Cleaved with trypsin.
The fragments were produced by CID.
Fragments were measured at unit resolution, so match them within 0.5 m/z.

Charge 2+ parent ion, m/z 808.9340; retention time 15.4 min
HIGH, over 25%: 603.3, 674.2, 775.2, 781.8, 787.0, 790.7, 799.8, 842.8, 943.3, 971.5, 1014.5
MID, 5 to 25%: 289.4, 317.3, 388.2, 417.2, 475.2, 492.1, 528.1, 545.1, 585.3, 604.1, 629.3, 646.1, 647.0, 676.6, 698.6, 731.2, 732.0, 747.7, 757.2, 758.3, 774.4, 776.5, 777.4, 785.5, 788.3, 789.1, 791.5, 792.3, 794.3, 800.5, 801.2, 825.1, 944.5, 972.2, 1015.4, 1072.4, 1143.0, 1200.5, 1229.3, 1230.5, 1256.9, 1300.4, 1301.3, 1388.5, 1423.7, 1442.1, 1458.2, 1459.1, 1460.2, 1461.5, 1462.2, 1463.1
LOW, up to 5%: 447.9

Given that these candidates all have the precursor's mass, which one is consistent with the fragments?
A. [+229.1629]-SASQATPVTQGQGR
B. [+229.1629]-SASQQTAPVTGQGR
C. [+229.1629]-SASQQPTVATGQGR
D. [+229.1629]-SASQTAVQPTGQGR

Selected: A, [+229.1629]-SASQATPVTQGQGR. Per candidate, the matched b and y ions number 18 for A, 12 for B, 12 for C and 12 for D.

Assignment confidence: 99%
Peak identities: 317.3 -> b1; 388.2 -> b2; 417.2 -> y4; 475.2 -> b3; 528.1 -> y5-NH3; 545.1 -> y5; 585.3 -> b4-H2O; 603.3 -> b4; 604.1 -> b4+i; 629.3 -> y6-NH3; 646.1 -> y6; 647.0 -> y6+i; 674.2 -> b5; 757.2 -> b6-H2O; 775.2 -> b6; 799.8 -> precursor-H2O²⁺; 842.8 -> y8; 943.3 -> y9; 971.5 -> b8; 1014.5 -> y10; 1015.4 -> y10+i; 1072.4 -> b9; 1200.5 -> b10; 1229.3 -> y12; 1300.4 -> y13; 1301.3 -> y13+i